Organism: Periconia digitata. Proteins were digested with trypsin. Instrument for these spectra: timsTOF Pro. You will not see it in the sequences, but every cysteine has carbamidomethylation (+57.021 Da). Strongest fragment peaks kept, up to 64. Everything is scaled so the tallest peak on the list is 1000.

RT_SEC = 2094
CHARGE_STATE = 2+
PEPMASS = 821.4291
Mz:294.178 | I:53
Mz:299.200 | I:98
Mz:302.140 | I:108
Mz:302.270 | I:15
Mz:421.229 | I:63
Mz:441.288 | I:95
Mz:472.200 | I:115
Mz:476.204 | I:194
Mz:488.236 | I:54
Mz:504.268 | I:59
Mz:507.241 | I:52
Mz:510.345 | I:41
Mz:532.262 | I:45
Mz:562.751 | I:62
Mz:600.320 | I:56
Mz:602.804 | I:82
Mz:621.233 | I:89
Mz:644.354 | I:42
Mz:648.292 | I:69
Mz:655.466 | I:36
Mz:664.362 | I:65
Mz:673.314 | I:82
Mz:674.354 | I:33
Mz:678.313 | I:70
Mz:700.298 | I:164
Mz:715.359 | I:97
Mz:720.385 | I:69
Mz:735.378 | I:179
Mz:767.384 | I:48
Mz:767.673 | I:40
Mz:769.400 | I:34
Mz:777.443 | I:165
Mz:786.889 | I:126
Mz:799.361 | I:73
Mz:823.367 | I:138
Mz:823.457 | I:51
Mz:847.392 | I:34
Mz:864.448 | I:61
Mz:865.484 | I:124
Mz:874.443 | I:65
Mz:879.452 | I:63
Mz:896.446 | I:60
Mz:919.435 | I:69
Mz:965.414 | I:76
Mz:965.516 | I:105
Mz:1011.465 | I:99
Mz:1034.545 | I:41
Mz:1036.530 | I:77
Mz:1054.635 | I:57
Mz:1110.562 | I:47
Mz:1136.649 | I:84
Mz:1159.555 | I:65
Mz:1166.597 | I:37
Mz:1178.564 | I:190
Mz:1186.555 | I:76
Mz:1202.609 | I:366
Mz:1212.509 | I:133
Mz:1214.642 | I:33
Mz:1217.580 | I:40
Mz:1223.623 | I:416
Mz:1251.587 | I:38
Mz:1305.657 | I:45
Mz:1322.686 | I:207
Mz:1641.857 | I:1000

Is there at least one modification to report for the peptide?
Nope.

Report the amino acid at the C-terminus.
Lysine (K).

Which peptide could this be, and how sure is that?
ATFVGNSTSIQELFK - 0.99

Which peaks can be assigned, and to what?
1223.623 = y11+; 1322.686 = y12+; 735.378 = y13++; 777.443 = y6+; 965.516 = y8+; 664.362 = y5+; 294.178 = y2+; 1305.657 = y12-NH3+; 1034.545 = y9-H2O+; 1217.580 = b12-H2O+; 1166.597 = y10+; 847.392 = b9-H2O+

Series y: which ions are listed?
y2, y5, y6, y8, y10, y11, y12 and y13.

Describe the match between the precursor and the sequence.
The computed m/z is 821.4278; the error is therefore +1.6 ppm.